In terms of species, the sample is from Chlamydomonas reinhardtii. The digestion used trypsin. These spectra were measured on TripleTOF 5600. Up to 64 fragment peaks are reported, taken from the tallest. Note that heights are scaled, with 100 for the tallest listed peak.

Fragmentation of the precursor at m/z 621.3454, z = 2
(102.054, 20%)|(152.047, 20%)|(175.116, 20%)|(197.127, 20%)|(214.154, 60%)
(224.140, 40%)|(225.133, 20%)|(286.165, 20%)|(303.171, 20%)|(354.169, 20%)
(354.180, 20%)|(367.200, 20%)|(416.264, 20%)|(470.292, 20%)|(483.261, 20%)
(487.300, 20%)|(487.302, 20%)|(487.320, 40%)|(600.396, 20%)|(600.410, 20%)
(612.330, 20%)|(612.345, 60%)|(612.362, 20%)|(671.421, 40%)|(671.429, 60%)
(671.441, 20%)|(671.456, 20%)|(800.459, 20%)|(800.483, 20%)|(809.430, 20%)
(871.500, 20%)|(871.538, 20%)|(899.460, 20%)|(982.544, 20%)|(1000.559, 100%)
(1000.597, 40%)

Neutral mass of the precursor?
From (m/z − 1.00728) × 2 we get 1240.676 Da.

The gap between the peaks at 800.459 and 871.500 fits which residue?
Observed difference: 71.041. Matching residue: alanine (A). Residue mass: 71.037.

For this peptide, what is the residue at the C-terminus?
Residue: arginine (R).

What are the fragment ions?
- 175.116: y1
- 416.264: y3
- 487.300: y4
- 671.421: y6
- 800.459: y7
- 871.500: y8
- 1000.559: y9
- 982.544: y9-H2O
- 224.140: b2-H2O
- 354.169: b3-NH3
- 214.154: a2
- 612.345: parent-H2O^2
- 102.054: immonium E

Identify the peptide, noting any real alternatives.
{"QLEAEALALQR": "very high"}

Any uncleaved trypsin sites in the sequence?
The peptide contains none.

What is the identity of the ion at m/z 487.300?
m/z 487.300 represents y4, namely the last 4 residues (ALQR), charge 1+.